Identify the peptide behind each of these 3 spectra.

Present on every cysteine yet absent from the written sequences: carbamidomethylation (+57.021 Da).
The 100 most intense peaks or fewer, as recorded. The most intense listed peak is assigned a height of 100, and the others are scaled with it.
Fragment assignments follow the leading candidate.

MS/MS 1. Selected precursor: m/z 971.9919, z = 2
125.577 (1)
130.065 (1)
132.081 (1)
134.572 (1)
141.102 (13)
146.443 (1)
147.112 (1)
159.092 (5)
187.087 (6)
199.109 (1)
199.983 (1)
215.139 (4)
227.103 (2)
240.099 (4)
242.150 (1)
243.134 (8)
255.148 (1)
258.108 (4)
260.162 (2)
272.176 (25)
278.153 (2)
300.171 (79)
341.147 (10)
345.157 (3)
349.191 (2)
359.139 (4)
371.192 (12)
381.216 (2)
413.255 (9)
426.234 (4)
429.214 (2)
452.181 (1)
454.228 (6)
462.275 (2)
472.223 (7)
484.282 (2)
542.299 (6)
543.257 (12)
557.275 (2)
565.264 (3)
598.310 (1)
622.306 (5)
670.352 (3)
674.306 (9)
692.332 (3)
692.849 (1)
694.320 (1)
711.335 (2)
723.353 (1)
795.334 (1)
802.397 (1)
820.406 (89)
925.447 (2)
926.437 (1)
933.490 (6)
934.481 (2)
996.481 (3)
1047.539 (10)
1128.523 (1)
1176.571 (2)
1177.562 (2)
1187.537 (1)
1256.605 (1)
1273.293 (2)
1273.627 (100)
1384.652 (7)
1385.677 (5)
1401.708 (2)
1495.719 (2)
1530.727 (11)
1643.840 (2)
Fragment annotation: y11 at 1273.63 | y7 at 820.41 | b2 at 300.17 | a2 at 272.18 | internal-PTCLA at 543.26 | internal-IEQ at 371.19 | y13 at 1530.73 | internal-PEN at 341.15 | y9 at 1047.54 | b3 at 413.26 | internal-IE at 243.13 | y12-17 at 1384.65 | internal-IPTC at 472.22 | internal-PENI at 454.23 | b4 at 542.30 | y8 at 933.49 | y5 at 622.31 | imm(W) at 159.09 | internal-EQ at 258.11 | internal-PTC at 359.14 | internal-EQ-18 at 240.10 | internal-NIPT at 426.23 | internal-IE-28 at 215.14 | b5 at 670.35 | internal-CLA at 345.16 | y4 at 462.28 | y3 at 349.19 | y2 at 278.15 | internal-PE at 227.10 | internal-WIEQ at 557.28 | internal-WIE at 429.21 | y10 at 1176.57 | y7-18 at 802.40 | y1 at 147.11 | y11-17 at 1256.61 | y6 at 723.35 | internal-PT at 199.11
Plausible peptides:
  LWIEQPENIPTCLAMK (99%)
Explained intensity: 85%
Precursor neutral mass: 1941.969 Da

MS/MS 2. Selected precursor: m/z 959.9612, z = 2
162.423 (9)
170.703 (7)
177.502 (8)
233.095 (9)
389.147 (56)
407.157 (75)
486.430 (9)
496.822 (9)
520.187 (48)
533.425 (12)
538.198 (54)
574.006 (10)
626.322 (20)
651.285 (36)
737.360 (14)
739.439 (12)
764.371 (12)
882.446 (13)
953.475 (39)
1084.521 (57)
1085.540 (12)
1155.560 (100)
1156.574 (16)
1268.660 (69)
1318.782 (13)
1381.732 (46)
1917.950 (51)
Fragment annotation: y11 at 1155.56 | b3 at 407.16 | y12 at 1268.66 | y10 at 1084.52 | b3-18 at 389.15 | b4 at 538.20 | b4-18 at 520.19 | y13 at 1381.73 | y9 at 953.48 | b5 at 651.29 | y6 at 626.32 | y7-17 at 737.36 | y8 at 882.45 | b6 at 764.37 | internal-TM at 233.10
Plausible peptides:
  (+43.01)-FDTMLLAMAQQHEGGVK (90%)
Explained intensity: 79%
Precursor neutral mass: 1917.908 Da

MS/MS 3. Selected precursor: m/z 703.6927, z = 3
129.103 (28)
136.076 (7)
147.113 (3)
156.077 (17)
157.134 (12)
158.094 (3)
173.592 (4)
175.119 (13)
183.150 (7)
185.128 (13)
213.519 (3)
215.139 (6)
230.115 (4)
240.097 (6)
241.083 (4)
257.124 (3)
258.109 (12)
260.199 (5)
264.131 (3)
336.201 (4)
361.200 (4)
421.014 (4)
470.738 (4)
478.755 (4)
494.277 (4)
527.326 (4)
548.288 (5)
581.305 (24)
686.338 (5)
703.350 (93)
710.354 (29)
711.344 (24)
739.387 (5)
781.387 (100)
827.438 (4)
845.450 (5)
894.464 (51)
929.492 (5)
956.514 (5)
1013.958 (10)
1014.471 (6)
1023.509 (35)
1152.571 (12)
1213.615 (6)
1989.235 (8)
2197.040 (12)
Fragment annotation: y7 at 781.39 | y8 at 894.46 | y9 at 1023.51 | y6 at 710.35 | y5 at 581.31 | y1 at 175.12 | b2 at 185.13 | internal-QE at 258.11 | a2 at 157.13 | imm(Y) at 136.08 | internal-QE-18 at 240.10 | b11 at 1213.62 | b9 at 956.51 | internal-TQ at 230.12 | b5 at 527.33 | b9^2 at 478.76 | y4 at 494.28 | y1-17 at 158.09
Plausible peptides:
  LAKVDATQEQELAESYGVR selected as M+2 (95%)
Explained intensity: 53%
Precursor neutral mass: 2108.056 Da (M+2 peak)

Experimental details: The study covers Spodoptera frugiperda and Trichoplusia ni. Enzyme used for proteolysis: trypsin. These are deconvoluted peaks, so an ion of higher charge, the precursor included, can appear at its 1+ m/z.